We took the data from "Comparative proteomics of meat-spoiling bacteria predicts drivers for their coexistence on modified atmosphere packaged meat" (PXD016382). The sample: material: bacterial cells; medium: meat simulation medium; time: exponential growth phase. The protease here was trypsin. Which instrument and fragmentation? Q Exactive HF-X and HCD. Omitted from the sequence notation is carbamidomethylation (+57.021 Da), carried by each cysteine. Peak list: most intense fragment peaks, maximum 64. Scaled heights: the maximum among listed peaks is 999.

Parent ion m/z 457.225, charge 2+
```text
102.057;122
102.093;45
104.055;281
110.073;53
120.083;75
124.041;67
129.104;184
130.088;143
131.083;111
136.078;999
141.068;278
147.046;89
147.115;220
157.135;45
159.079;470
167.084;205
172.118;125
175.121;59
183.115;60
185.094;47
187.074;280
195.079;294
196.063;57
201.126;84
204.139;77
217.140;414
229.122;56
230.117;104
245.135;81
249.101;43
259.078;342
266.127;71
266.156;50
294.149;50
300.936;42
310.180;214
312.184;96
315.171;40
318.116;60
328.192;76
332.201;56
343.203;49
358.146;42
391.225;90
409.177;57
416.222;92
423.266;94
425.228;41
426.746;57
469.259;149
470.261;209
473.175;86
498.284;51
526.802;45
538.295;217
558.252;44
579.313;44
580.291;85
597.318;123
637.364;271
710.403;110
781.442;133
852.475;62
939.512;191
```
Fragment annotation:
mz,ion
102.06,a1
104.06,Imm-M
129.10,y1-18
130.09,y1-17
136.08,Imm-Y
147.12,y1
259.08,b2-18
310.18,y2
328.19,internal VDL
358.15,b3-18
423.27,y3
425.23,p-64(2+)
473.18,b4-18
538.30,y4
637.36,y5
Best hit: EM(ox)VDLYK
Certainty: probable
Next best: -
Mods: oxidation on M2 | Formula: C40H64N8O14S | Calculated mass: 912.4263 Da | Backbone bonds with an ion: 5 of 6 | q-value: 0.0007
Looks chimeric with: GEMISAAIQHQGK (3+), giving b2 187.07, y2 204.14, b3 318.12, y4 469.26, y5 597.32, y6 710.40, y7 781.44, y8 852.48, y9 939.51